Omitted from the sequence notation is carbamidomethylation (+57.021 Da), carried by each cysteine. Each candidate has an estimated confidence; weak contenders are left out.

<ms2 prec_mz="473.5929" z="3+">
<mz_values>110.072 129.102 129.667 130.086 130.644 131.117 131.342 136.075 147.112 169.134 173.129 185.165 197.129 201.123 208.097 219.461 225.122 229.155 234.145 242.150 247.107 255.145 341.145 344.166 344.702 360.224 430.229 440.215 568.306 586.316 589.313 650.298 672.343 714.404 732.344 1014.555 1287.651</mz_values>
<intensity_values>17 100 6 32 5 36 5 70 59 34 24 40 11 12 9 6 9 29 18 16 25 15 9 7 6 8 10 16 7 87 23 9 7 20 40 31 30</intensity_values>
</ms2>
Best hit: IQYGGSVKPENVK [99%]
Formula: C63H103N17O20; Calculated monoisotopic mass: 1417.7565 Da; Error: +0.2 ppm; Share of listed intensity explained: 62%; Backbone bonds with an ion: 6 of 12; Neutral mass: 1417.757 Da; Stretches of unproven order: I1-Q2, G4-V7, P9-E10, N11-V12
Fragment ions: 147.11 y1; 360.22 y3; 586.32 y5; 714.40 y6; 1014.56 y10; 589.31 y11^2; 242.15 b2; 129.10 y1-H2O; 130.09 y1-NH3; 229.16 y2-NH3; 568.31 y5-H2O; 1287.65 y12-H2O; 225.12 b2-NH3; 341.15 PEN internal; 440.22 PENV internal; 136.08 immonium Y

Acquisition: The protease here was trypsin. MS/MS acquired on Q Exactive. Peaks come from MaxQuant's processed lists, in which most multiply charged fragments are given as 1+.